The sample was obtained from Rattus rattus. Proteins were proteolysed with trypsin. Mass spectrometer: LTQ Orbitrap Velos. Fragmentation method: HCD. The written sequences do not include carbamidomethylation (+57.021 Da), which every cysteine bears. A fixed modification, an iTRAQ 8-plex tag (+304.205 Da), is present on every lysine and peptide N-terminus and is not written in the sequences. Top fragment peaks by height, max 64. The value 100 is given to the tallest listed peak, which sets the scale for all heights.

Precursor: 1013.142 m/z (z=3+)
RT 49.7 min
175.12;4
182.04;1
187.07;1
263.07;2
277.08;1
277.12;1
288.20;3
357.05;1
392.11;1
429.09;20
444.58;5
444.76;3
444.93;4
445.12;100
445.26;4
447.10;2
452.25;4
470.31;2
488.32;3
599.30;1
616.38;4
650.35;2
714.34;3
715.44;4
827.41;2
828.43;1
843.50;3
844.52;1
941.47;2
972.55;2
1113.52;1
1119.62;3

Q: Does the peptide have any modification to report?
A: Yes. Reportable: oxidation on M1 and oxidation on M12.

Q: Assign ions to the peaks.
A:
y5: 616.38
b1: 452.25
y1: 175.12
y6: 715.44
y4: 488.32
b3: 714.34
y9: 1119.62
y2: 288.20
y7: 843.50
y8: 972.55
b5: 941.47
y4-H2O: 470.31
b3-CH4SO: 650.35
internal DM(+15.99)E: 392.11
b7: 1113.52
y7 iso1: 844.52

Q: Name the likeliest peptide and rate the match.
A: M(+15.99)FDLNGDGEVDM(+15.99)EEFEQVQSIIR
Estimated confidence: firm, 99%
Lower-ranked matches: n/a

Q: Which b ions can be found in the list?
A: b1, b3, b5 and b7.